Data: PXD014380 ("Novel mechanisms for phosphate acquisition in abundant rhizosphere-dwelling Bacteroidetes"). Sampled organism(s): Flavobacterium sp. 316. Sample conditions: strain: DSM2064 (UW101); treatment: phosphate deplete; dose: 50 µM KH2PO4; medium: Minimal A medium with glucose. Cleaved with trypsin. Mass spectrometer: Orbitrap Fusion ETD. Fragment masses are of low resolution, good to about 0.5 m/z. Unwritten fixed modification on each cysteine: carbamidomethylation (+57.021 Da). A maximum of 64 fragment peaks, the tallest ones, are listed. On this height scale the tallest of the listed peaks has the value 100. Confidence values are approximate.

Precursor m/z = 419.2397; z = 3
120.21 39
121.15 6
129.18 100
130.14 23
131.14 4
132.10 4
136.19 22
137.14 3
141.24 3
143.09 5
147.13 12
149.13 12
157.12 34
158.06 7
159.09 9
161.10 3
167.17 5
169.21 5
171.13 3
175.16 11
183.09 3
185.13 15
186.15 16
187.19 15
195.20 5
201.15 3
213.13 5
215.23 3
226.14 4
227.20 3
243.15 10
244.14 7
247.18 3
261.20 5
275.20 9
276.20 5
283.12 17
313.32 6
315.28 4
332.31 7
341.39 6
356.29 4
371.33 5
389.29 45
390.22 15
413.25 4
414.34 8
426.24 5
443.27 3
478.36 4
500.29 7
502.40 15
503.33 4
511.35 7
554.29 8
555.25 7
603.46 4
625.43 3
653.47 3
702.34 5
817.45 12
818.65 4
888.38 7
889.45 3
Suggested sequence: FYKDVTIGGKK (prob. 99%)
Modified residues: none
Monoisotopic mass: 1254.6972 Da
Precursor error: +0.0 ppm
Intensity explained: 51%
Neutral mass: 1254.697 Da
Stretches of unproven order: F1-K3
What each peak is:
120.21 39 imm(F)
121.15 6 none
129.18 100 y1-H2O
130.14 23 none
131.14 4 none
132.10 4 none
136.19 22 imm(Y)
137.14 3 none
141.24 3 none
143.09 5 none
147.13 12 y1
149.13 12 none
157.12 34 none
158.06 7 none
159.09 9 none
161.10 3 none
167.17 5 none
169.21 5 none
171.13 3 none
175.16 11 none
183.09 3 none
185.13 15 none
186.15 16 none
187.19 15 none
195.20 5 none
201.15 3 none
213.13 5 none
215.23 3 none
226.14 4 none
227.20 3 none
243.15 10 y5-NH3++ or y5-H2O++
244.14 7 none
247.18 3 none
261.20 5 none
275.20 9 y2
276.20 5 none
283.12 17 a2
313.32 6 none
315.28 4 none
332.31 7 y3
341.39 6 none
356.29 4 none
371.33 5 none
389.29 45 y4
390.22 15 y4 isotope
413.25 4 none
414.34 8 none
426.24 5 none
443.27 3 none
478.36 4 none
500.29 7 none
502.40 15 y5
503.33 4 y5 isotope
511.35 7 none
554.29 8 b4
555.25 7 none
603.46 4 y6
625.43 3 none
653.47 3 b5
702.34 5 none
817.45 12 y8
818.65 4 y8 isotope
888.38 7 none
889.45 3 none